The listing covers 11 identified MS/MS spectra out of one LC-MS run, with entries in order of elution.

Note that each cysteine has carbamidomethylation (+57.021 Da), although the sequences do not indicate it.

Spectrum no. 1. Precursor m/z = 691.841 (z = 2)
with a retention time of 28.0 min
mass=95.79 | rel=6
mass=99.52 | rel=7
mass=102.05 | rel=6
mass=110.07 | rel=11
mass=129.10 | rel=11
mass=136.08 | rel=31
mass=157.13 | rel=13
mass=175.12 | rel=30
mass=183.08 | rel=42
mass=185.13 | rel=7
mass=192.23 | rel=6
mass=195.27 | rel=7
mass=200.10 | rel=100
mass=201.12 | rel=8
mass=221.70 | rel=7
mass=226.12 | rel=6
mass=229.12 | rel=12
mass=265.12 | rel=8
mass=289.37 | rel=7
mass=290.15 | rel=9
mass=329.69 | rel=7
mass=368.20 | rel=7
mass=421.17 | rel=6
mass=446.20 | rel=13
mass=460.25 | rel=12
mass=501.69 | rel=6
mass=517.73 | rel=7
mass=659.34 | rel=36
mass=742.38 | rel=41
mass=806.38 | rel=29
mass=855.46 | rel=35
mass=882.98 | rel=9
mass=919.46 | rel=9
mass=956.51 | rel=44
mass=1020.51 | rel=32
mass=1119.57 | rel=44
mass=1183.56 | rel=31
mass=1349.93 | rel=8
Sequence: AQYTLM[Oxidation]AQAVDR
Probability correct: 99%
Source protein: Cadherin-11 (CDH11, P55287)
Location: 122-133
Annotated peaks:
y(1) 175.12
y(2) 290.15
y(4) 460.25
y(6) 659.34
y(7) 806.38
y(8) 919.46
y(9) 1020.51
y(10) 1183.56
b(2) 200.10
y(7)-CH4SO 742.38
y(8)-CH4SO 855.46
y(9)-CH4SO 956.51
y(10)-CH4SO 1119.57
b(2)-NH3 183.08
b(4)-H2O 446.20
int YT 265.12
immonium Y 136.08

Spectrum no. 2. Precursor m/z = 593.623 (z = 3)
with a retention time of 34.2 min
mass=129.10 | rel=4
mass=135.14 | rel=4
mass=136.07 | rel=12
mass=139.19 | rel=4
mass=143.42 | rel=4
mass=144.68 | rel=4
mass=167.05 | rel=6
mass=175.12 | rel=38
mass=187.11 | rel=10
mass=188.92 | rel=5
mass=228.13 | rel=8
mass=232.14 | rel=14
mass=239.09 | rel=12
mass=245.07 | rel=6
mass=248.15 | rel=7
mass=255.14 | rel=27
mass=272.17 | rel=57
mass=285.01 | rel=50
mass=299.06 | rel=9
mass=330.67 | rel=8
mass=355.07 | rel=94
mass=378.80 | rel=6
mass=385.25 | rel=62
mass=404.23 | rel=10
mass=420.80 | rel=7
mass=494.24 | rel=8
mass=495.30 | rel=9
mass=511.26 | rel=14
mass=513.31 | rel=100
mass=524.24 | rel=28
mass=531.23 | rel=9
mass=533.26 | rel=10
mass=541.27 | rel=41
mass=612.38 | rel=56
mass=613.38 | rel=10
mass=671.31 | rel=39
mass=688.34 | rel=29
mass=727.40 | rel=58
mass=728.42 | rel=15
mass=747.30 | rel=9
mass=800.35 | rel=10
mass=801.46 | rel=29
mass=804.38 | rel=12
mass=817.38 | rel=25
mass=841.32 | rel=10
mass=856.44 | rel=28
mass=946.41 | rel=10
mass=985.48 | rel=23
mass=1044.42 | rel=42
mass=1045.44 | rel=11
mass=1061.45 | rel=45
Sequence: [Acetyl]-M[Oxidation]RETAFEEDVQLPR
Probability correct: 90%
Source protein: G-protein coupled receptor family C group 5 member B (GPRC5B, Q9NZH0)
Location: 315-328
Annotated peaks:
y(1) 175.12
y(2) 272.17
y(3) 385.25
y(4) 513.31
y(5) 612.38
y(6) 727.40
y(7) 856.44
y(8) 985.48
y(2)-NH3 255.14
y(4)-H2O 495.30

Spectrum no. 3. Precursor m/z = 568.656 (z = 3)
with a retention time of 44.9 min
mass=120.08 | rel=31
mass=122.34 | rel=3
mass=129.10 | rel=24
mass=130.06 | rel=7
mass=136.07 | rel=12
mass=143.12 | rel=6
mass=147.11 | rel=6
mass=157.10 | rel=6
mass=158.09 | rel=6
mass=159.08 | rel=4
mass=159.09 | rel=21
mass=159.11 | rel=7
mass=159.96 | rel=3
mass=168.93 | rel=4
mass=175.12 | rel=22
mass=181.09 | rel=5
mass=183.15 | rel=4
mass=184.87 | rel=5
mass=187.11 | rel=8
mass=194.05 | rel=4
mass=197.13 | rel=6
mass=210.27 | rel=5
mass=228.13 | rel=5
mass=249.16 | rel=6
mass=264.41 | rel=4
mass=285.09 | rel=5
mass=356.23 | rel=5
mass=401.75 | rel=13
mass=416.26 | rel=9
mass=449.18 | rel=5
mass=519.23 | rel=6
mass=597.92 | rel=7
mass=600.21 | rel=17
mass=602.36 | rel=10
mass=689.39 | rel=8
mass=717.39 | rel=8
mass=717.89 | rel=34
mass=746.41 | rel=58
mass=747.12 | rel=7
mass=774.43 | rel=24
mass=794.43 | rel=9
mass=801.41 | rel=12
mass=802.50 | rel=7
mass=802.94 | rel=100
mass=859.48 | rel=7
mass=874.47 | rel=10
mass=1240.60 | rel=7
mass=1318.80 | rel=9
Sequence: VGLQRYLQGSSVQLR
Probability correct: 99%
Source protein: Vasorin (VASN, Q6EMK4)
Location: 478-492
Annotated peaks:
y(1) 175.12
y(3) 416.26
y(5) 602.36
y(6) 689.39
y(7) 746.41
y(8) 874.47
y(12)(2+) 717.89
y(13)(2+) 774.43
y(14)(2+) 802.94
b(2) 157.10
b(6) 717.39
y(1)-NH3 158.09
y(14)-NH3(2+) 794.43
a(2) 129.10
int SV-CO 159.11
int SV 187.11
int VQ 228.13
immonium Y 136.07

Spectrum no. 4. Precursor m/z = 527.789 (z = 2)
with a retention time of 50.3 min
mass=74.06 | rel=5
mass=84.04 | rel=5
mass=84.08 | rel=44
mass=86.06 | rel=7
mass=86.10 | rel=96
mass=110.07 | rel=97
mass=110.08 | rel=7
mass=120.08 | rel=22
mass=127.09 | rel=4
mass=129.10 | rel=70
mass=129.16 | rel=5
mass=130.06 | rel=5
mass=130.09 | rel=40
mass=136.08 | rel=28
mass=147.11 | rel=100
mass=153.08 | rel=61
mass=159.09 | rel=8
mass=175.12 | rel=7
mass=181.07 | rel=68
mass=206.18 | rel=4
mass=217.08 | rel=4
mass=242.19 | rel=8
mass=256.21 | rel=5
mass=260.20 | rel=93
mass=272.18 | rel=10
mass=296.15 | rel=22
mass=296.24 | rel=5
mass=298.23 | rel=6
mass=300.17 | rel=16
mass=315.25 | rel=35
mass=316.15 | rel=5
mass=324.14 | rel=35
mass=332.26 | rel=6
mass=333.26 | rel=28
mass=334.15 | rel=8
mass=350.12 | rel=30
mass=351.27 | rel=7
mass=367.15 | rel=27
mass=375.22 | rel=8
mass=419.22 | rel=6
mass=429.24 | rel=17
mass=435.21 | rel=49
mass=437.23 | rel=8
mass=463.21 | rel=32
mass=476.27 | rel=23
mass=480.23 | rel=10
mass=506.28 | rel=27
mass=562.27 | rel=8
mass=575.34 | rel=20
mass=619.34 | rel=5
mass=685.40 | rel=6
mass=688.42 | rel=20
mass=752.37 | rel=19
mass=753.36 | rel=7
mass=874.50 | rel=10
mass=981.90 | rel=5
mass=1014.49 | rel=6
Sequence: [Carbamyl]-HWLVTDIK
Probability correct: 99%
Source protein: Phosphatidylethanolamine-binding protein 4 (PEBP4, Q96S96)
Location: 112-119
Annotated peaks:
y(1) 147.11
y(2) 260.20
y(3) 375.22
y(4) 476.27
y(5) 575.34
y(6) 688.42
y(7) 874.50
b(1) 181.07
b(2) 367.15
b(3) 480.23
y(1)-H2O 129.10
y(1)-NH3 130.09
y(2)-H2O 242.19
y(7)-NH3(2+) 429.24
a(1) 153.08
int TD 217.08
int WL-CO 272.18
int WL 300.17
int VTD 316.15
immonium T 74.06
immonium K-NH3 84.08
immonium L/I 86.10
immonium H 110.07
immonium W 159.09

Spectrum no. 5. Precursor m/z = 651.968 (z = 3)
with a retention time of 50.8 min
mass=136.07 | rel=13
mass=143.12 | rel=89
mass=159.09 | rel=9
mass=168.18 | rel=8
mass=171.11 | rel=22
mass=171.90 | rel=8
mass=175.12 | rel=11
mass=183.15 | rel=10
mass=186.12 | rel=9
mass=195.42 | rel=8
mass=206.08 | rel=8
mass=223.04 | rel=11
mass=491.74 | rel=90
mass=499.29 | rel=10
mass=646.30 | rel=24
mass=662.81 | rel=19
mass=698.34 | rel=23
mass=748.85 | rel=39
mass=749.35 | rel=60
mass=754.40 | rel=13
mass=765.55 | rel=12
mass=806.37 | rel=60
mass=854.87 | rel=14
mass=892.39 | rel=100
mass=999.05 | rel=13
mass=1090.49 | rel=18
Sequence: GLGDDTALNDARLFCCR
Probability correct: 90%
Source protein: Vitelline membrane outer layer protein 1 homolog (VMO1, Q7Z5L0)
Location: 185-201
Annotated peaks:
y(1) 175.12
y(7)(2+) 491.74
y(10)(2+) 662.81
y(11)(2+) 698.34
y(12)(2+) 748.85
y(13)(2+) 806.37
y(15)(2+) 892.39
b(2) 171.11
y(14)-H2O(2+) 854.87
a(2) 143.12
y(12)(2+)+i 749.35

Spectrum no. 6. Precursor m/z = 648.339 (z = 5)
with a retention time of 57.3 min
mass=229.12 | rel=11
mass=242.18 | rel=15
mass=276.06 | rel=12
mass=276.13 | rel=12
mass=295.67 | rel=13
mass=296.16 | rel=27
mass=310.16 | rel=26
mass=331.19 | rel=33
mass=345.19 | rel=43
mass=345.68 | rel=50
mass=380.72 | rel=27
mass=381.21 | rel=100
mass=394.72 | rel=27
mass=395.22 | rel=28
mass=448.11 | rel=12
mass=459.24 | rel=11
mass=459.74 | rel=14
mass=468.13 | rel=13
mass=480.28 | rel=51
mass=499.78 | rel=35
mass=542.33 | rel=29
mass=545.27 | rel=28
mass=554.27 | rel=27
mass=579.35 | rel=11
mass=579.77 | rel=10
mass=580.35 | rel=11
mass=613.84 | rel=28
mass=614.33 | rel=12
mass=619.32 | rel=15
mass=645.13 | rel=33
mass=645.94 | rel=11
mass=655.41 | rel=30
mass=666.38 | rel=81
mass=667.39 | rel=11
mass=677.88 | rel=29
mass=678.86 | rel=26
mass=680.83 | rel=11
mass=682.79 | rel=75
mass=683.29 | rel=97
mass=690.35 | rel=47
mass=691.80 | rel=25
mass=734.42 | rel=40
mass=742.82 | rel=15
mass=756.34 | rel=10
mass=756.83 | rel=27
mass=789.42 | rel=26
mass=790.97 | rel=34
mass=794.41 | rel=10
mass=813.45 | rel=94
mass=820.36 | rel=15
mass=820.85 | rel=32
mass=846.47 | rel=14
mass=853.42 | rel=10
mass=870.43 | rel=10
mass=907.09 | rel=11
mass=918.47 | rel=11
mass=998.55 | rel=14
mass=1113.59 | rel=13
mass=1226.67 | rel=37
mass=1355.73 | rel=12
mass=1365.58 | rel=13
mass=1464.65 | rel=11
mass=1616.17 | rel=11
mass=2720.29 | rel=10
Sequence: QLKEHAVEGDCDFQLLKLDGKFSVVYAK
Probability correct: 90%
Source protein: Alpha-2-HS-glycoprotein (AHSG, P02765)
Location: 104-131
Annotated peaks:
y(3) 381.21
y(4) 480.28
y(5) 579.35
y(6) 666.38
y(7) 813.45
y(9) 998.55
y(9)(2+) 499.78
y(10) 1113.59
y(11) 1226.67
y(11)(2+) 613.84
y(12)(2+) 677.88
y(13)(2+) 734.42
y(14)(2+) 790.97
b(10)(2+) 554.27
b(12)(2+) 691.80
y(15)-NH3(2+) 846.47
b(5)-NH3 619.32
b(5)-NH3(2+) 310.16
b(6)-NH3 690.35
b(6)-H2O(2+) 345.19
b(6)-NH3(2+) 345.68
b(7)-NH3 789.42
b(7)-H2O(2+) 394.72
b(7)-NH3(2+) 395.22
b(8)-NH3 918.47
b(8)-H2O(2+) 459.24
b(8)-NH3(2+) 459.74
b(10)-H2O(2+) 545.27
b(12)-NH3 1365.58
b(12)-H2O(2+) 682.79
b(12)-NH3(2+) 683.29
b(13)-H2O(2+) 756.34
b(13)-NH3(2+) 756.83
b(14)-H2O(2+) 820.36
b(14)-NH3(2+) 820.85
int VE 229.12
int LK 242.18
int DC 276.06
int FQ 276.13
int GDCD 448.11

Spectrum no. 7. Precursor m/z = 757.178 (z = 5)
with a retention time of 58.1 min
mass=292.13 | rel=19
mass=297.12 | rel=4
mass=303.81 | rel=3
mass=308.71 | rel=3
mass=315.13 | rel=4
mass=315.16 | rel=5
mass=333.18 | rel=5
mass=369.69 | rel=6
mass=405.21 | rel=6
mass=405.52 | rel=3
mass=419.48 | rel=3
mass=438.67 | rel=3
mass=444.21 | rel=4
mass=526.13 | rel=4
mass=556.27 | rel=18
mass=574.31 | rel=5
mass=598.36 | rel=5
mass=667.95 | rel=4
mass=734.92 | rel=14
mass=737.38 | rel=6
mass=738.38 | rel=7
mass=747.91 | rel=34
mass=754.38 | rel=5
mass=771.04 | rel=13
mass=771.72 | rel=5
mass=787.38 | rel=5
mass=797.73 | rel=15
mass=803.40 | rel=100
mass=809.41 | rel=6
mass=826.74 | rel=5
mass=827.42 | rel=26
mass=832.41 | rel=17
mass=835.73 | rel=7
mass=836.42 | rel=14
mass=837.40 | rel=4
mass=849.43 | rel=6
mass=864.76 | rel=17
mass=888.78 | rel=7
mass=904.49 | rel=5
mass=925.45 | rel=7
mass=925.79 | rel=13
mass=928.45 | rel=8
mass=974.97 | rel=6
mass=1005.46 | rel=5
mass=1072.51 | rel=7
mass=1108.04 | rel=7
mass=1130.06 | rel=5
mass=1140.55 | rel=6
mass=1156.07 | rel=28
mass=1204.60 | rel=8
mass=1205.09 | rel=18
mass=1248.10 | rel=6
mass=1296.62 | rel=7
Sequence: IQGQELSAYQAPSPPAHSGFHRYQFFVYLQEGK picked at isotope +1
Probability correct: 90%
Source protein: Phosphatidylethanolamine-binding protein 4 (PEBP4, Q96S96)
Location: 128-160
Annotated peaks:
y(3) 333.18
y(5) 574.31
y(6) 737.38
y(19)(2+) 1156.07
y(19)(3+) 771.04
y(20)(2+) 1204.60
y(20)(3+) 803.40
y(21)(2+) 1248.10
y(21)(3+) 832.41
y(22)(2+) 1296.62
y(22)(3+) 864.76
b(5) 556.27
b(8) 827.42
b(22)(3+) 787.38
y(3)-H2O 315.16
y(4)-NH3 444.21
y(13)-NH3(2+) 849.43
b(7)-H2O 738.38
b(8)-H2O 809.41
int YQ 292.13
int GQE-H2O 297.12
int GQE 315.13
int YLQ 405.21
y(20)(2+)+i 1205.09

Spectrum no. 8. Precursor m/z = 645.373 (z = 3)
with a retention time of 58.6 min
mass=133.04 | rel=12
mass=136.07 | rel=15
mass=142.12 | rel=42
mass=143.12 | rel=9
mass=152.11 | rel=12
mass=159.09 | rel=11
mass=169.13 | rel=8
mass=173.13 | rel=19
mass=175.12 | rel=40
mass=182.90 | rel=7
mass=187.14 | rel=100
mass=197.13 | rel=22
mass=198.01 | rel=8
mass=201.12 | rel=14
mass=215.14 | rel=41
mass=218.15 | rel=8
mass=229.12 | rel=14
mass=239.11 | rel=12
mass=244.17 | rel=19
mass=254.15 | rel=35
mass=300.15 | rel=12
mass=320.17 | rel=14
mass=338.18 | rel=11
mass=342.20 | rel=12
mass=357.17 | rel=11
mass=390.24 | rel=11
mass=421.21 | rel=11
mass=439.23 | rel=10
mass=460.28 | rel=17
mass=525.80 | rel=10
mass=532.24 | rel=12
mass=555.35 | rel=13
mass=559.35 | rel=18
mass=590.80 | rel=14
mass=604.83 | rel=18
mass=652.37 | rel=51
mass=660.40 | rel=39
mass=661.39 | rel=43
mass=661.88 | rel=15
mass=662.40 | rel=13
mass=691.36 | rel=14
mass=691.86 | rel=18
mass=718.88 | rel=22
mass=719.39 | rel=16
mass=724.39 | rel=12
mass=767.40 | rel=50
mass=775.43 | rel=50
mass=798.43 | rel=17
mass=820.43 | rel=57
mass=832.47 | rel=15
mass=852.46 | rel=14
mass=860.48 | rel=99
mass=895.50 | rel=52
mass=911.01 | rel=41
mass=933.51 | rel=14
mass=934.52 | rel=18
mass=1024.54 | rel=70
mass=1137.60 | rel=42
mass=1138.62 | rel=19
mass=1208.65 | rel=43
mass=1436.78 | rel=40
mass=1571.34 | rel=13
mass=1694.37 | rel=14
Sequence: LTGLLDLALEKDYVRSK
Probability correct: 99%
Source protein: Pancreatic alpha-amylase (AMY2A, P04746)
Location: 177-193
Annotated peaks:
y(3) 390.24
y(5) 652.37
y(6) 767.40
y(7) 895.50
y(8) 1024.54
y(9) 1137.60
y(10) 1208.65
y(10)(2+) 604.83
y(11)(2+) 661.39
y(12) 1436.78
y(12)(2+) 718.88
y(13)(2+) 775.43
y(15)(2+) 860.48
y(16)(2+) 911.01
b(2) 215.14
b(2)-H2O 197.13
b(3)-H2O 254.15
a(2) 187.14
a(3) 244.17
int LD-CO 201.12
int LD 229.12
int DLA 300.15
int LLD 342.20
immonium Y 136.07

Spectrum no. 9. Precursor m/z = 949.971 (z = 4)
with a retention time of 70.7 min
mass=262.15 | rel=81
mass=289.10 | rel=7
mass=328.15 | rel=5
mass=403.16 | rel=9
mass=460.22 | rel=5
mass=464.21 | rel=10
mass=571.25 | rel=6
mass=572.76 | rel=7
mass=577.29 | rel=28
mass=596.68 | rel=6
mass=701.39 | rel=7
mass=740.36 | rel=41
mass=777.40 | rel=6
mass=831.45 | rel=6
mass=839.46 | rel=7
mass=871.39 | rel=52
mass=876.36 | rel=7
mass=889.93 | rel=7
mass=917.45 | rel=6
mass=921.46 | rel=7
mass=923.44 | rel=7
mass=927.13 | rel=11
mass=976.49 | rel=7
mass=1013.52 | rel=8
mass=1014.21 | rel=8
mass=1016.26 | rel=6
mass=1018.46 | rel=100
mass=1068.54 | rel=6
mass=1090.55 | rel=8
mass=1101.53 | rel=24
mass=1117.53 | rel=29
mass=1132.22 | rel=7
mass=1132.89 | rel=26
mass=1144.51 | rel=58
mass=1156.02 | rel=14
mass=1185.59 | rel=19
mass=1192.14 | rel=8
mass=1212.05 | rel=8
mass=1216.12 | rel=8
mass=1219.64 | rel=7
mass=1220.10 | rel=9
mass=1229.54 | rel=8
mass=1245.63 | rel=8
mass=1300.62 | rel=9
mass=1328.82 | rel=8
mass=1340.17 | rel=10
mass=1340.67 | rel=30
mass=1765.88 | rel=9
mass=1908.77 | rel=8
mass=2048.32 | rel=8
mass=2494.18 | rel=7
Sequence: LECGANDMKVSLGKCQLKSLGFDKVFMYLSDSR
Probability correct: 90%
Source protein: Uromodulin (UMOD, P07911)
Location: 333-365
Annotated peaks:
y(2) 262.15
y(4) 464.21
y(5) 577.29
y(6) 740.36
y(7) 871.39
y(8) 1018.46
y(9) 1117.53
y(10) 1245.63
y(23)(2+) 1340.17
y(30)(3+) 1132.22
y(31)(3+) 1185.59
b(3) 403.16
b(24)(2+) 1340.67
b(25)(3+) 927.13
int CQ 289.10

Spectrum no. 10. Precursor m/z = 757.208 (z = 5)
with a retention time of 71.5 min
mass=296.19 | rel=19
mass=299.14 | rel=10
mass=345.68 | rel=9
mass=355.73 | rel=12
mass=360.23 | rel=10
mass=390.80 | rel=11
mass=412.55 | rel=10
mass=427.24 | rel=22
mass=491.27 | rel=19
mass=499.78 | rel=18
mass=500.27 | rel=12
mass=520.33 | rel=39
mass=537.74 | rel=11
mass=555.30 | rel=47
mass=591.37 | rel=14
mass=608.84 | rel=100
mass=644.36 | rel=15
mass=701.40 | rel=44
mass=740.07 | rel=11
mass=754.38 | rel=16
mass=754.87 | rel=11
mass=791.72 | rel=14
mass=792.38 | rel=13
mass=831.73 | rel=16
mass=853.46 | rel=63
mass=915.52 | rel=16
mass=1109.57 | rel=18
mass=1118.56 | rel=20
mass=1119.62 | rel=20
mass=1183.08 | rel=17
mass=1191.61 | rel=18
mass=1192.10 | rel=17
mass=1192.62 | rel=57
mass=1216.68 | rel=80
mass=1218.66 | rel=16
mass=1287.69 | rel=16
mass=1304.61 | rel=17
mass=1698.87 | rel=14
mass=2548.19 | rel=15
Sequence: LRLHAFDQQLDLELRPDSSFLAPGFTLQNVGRK
Probability correct: 90%
Source protein: A disintegrin and metalloproteinase with thrombospondin motifs 1 (ADAMTS1, Q9UHI8)
Location: 76-108
Annotated peaks:
y(3) 360.23
y(6) 701.40
y(8) 915.52
y(10) 1119.62
y(11) 1216.68
y(11)(2+) 608.84
y(12) 1287.69
y(12)(2+) 644.36
b(4) 520.33
b(5) 591.37
b(5)(2+) 296.19
b(7) 853.46
b(7)(2+) 427.24
b(8)(2+) 491.27
b(9) 1109.57
b(9)(2+) 555.30
b(20)(2+) 1191.61
b(20)-NH3(2+) 1183.08

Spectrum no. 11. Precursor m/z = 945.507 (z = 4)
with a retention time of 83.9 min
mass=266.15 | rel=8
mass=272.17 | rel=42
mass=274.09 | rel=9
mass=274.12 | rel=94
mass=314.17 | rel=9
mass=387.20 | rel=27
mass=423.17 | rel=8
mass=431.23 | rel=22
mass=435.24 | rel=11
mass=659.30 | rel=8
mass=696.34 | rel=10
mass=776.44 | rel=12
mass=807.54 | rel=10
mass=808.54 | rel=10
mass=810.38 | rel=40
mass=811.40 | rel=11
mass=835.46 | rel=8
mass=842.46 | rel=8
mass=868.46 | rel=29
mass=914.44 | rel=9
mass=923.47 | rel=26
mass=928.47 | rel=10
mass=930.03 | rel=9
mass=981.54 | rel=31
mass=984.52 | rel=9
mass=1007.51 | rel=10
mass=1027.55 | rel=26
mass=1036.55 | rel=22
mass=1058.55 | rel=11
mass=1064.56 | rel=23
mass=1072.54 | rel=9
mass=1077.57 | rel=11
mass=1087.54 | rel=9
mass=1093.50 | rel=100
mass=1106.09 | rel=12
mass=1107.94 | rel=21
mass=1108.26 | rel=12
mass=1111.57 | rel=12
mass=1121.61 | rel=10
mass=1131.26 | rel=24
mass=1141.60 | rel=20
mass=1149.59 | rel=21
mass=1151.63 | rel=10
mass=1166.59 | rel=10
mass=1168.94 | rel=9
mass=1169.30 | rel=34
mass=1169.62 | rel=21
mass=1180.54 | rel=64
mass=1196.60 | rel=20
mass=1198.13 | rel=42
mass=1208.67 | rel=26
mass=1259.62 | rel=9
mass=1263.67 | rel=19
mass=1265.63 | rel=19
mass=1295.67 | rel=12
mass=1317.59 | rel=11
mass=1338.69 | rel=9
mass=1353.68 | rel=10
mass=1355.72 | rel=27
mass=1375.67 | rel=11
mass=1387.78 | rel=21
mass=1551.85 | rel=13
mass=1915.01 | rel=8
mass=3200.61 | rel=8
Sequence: SWLAELQQWLKPGLKVLSIAQAHSPAFSCEQVR picked at isotope +1
Probability correct: 90%
Source protein: Monocyte differentiation antigen CD14 (CD14, P08571)
Location: 159-191
Annotated peaks:
y(4)(2+) 266.15
y(9) 1093.50
y(10) 1180.54
y(11) 1317.59
y(11)(2+) 659.30
y(19)(2+) 1064.56
y(21)(2+) 1149.59
y(22)(2+) 1198.13
y(30)(3+) 1131.26
b(2) 274.12
b(3) 387.20
b(31)(3+) 1168.94
b(7)-NH3 811.40
int LAE 314.17

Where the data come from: Species: Homo sapiens. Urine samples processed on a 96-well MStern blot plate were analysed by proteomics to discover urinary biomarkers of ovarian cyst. Recorded for this sample: material: urine; method: MStern blot, Q Exactive, 75 min gradient, DDA. Peptides were generated by digestion with trypsin. Ions fragmented via HCD.